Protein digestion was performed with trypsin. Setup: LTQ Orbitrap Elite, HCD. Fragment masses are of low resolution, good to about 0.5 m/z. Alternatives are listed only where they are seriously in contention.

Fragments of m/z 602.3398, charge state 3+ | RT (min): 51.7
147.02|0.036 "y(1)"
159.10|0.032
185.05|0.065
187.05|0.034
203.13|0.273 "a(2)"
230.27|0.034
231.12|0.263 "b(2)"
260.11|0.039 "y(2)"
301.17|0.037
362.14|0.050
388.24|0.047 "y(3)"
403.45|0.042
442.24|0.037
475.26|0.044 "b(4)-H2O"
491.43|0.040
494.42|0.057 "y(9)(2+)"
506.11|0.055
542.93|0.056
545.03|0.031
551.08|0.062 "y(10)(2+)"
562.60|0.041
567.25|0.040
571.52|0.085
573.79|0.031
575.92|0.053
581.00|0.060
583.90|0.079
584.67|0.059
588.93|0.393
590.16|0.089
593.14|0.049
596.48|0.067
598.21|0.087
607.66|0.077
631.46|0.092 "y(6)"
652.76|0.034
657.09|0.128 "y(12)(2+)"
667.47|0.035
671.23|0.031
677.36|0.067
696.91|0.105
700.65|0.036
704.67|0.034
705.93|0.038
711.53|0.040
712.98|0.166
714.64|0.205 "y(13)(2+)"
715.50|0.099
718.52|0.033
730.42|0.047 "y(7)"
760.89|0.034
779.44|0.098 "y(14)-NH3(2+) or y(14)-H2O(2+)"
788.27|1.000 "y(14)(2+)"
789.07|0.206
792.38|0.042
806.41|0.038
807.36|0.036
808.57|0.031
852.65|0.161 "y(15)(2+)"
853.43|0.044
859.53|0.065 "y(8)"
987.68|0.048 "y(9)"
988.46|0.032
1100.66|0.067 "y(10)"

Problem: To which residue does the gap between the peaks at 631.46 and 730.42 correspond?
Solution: A residue mass of 99.07, that of valine (V), matches the observed gap of 98.96.

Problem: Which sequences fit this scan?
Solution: TEFDVILKEVGADKIK (99%)

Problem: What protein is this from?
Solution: Large ribosomal subunit protein bL12 (rplL, B8I5N1, Ruminiclostridium cellulolyticum), residues 59 to 74.

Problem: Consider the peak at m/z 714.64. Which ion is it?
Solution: For m/z 714.64, the assignment is y(13)(2+): the last 13 residues (DVILKEVGADKIK), charge 2+.

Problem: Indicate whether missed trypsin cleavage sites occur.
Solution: 2 skipped, after K8 and K14.